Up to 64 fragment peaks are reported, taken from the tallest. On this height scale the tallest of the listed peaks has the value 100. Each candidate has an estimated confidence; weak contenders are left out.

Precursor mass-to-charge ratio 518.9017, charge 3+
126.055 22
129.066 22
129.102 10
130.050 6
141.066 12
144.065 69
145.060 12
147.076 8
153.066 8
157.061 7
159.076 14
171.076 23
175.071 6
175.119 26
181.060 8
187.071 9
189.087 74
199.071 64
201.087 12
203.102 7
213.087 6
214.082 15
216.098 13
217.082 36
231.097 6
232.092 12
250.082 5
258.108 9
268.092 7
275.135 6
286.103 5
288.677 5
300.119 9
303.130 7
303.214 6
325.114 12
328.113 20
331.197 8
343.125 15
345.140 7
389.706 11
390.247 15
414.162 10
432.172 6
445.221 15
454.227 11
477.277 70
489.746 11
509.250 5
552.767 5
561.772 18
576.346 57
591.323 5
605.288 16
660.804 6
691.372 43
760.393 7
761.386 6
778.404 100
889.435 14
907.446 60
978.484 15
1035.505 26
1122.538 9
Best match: DTESSGAESDVSSKR (confidence 0.99)
Elemental formula: C59H99N19O30
Peak identities:
ion	m/z
GA internal	129.066
SG internal	145.060
SS-CO internal	147.076
SS-H2O internal	157.061
SS internal	175.071
y1	175.119
a2	189.087
b2-H2O	199.071
AE internal	201.087
TE-CO internal	203.102
TE-H2O internal	213.087
SSG-H2O internal	214.082
SGA internal	216.098
b2	217.082
TE internal	231.097
SSG internal	232.092
GAE internal	258.108
y5++	288.677
SSGA internal	303.130
y2	303.214
b3-H2O	328.113
SGAE internal	345.140
y7++	389.706
y3	390.247
y8-H2O++	445.221
y8++	454.227
y4	477.277
y9++	489.746
y10-H2O++	509.250
y11-H2O++	552.767
y11++	561.772
y5	576.346
y12++	605.288
y13-H2O++	660.804
y6	691.372
y7-H2O	760.393
y7	778.404
y8-H2O	889.435
y8	907.446
y9	978.484
y10	1035.505
y11	1122.538

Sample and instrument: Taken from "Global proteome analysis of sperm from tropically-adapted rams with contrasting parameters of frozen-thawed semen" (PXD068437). The sample was sourced from Ovis aries. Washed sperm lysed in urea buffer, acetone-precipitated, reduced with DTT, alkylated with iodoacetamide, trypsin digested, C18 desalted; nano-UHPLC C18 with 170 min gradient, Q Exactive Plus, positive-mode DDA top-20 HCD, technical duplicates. Sample details: strain: hair sheep. The digesting enzyme was trypsin. For these measurements the instrument was Q Exactive Plus.